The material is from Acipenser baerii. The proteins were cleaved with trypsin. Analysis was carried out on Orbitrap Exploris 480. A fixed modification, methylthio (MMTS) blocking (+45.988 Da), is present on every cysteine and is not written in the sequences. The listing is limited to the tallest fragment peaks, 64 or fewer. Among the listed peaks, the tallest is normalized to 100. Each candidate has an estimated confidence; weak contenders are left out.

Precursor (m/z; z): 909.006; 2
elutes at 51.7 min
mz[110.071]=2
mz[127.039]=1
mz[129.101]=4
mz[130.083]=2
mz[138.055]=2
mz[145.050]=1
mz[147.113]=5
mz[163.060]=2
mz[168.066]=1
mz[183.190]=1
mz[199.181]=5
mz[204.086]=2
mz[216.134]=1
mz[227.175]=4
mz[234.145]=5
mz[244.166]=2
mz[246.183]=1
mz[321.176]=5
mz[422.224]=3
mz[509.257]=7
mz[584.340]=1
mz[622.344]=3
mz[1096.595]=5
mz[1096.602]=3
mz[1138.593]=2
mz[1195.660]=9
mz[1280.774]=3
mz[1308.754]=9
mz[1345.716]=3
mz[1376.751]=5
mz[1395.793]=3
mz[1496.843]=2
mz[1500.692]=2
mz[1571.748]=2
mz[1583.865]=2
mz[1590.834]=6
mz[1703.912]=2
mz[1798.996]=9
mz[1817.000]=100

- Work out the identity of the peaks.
  147.113 y1 +K, 234.145 y2 +S, 321.176 y3 +S, 422.224 y4 +T, 509.257 y5 +S, 622.344 y6 +I, 1376.751 y12, 1590.834 y14 +VD, 1703.912 y15 +I, 227.175 b2 +II, 1096.602 b9, 1195.660 b10 +V, 1308.754 b11 +I, 1395.793 b12 +S, 1496.843 b13 +T, 1583.865 b14 +S, 129.101 y1-H2O, 216.134 y2-H2O, 199.181 a2, 1817.000 parent

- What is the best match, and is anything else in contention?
  IIVDELRQEVISTSSK (99%)

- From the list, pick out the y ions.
  y1, y2, y3, y4, y5, y6, y12, y14 and y15.